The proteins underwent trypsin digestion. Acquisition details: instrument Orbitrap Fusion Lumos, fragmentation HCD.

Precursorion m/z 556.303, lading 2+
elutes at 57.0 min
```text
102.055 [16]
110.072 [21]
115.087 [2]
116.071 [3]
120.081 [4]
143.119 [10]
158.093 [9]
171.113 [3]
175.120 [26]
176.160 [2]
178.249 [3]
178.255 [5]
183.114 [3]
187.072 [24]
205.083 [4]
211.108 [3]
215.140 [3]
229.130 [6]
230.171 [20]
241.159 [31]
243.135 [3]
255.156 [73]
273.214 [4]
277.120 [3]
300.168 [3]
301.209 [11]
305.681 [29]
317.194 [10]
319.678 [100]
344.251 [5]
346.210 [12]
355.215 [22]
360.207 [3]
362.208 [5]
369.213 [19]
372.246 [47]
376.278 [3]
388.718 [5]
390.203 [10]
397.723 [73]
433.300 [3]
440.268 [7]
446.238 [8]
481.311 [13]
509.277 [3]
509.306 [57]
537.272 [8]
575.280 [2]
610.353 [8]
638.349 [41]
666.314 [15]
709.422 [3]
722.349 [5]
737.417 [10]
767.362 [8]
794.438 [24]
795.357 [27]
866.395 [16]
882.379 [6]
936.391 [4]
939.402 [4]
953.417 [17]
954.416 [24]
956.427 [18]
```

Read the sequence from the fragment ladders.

Taking the precursor at m/z 556.303 with its charge of 2+, we get a neutral mass of 1110.591 Da.

b series (read from the N-terminus; start 1.007, a proton):
b1 301.209: +300.202 = A with the terminal +229.16
b2 372.246: +71.037 = A
b3 509.306: +137.060 = H
b4 638.349: +129.043 = E
b5 737.417: +99.068 = V
b6 794.438: +57.021 = G
Interval from the last b ion to the full peptide (MH+ less H2O): 299.15 = a gap (could be L/I + W, in either order)

What the steps support is [+229.1629]-AAHEVG<gap 299.15>; they leave the rest open.

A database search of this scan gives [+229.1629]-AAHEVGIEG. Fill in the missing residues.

The gap of 299.15 is IEG, calculated 299.148.
Its calculated mass is 1110.587 Da, and the precursor gives 1110.591.

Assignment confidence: high
Peak labels:
ion	m/z
immonium E	102.055
immonium H	110.072
int GI-CO	143.119
int GI	171.113
y2-H2O+	187.072
y2+	205.083
int IE-CO	215.140
tag ion	230.171
int IE	243.135
a1+	273.214
b1+	301.209
b4++	319.678
a2+	344.251
b5-H2O++	360.207
b5++	369.213
b2+	372.246
b6-H2O++	388.718
b6++	397.723
a3+	481.311
b3+	509.306
a4+	610.353
b4+	638.349
a5+	709.422
y7-H2O+	722.349
b5+	737.417
b6+	794.438